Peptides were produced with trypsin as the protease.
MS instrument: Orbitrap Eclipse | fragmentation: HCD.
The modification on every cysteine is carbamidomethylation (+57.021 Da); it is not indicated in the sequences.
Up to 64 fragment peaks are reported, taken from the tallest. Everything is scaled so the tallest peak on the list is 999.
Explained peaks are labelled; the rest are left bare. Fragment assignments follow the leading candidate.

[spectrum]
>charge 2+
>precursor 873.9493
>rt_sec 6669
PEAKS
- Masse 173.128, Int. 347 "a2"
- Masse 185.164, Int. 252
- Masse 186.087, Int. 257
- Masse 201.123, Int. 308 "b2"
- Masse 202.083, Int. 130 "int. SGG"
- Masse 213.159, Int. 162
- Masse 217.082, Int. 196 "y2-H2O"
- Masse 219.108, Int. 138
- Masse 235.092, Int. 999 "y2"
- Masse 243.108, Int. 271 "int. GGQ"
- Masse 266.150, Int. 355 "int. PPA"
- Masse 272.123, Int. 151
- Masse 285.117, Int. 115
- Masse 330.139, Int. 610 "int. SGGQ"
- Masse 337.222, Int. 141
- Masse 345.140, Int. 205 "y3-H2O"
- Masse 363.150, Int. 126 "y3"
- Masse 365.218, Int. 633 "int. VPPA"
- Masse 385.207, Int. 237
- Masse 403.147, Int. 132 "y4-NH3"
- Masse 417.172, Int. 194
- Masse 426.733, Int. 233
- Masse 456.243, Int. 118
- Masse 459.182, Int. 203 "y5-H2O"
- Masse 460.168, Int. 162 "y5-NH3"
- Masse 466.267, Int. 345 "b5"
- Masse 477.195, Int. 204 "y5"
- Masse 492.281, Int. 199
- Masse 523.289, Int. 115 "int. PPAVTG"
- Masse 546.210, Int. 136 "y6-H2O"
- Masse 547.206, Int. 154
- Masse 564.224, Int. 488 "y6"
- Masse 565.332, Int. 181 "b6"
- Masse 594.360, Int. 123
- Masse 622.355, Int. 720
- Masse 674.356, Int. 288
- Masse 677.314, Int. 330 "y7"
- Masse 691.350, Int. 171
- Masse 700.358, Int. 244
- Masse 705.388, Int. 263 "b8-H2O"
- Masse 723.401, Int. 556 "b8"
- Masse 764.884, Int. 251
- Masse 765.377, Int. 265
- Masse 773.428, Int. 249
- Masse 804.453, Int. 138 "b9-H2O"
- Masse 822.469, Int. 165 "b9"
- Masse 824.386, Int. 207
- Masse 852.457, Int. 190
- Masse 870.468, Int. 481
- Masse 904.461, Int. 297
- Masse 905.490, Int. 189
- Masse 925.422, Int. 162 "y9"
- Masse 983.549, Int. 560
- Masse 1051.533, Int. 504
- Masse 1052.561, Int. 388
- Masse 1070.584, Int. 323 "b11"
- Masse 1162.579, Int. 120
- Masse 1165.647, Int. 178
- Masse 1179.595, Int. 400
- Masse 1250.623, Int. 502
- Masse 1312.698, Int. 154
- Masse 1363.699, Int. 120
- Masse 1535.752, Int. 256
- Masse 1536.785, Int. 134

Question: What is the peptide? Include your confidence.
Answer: TVPPAVTGVTFLSGGQSE
Confidence: 99%

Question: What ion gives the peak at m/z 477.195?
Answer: For m/z 477.195, the assignment is y5: the last 5 residues (GGQSE), charge 1+.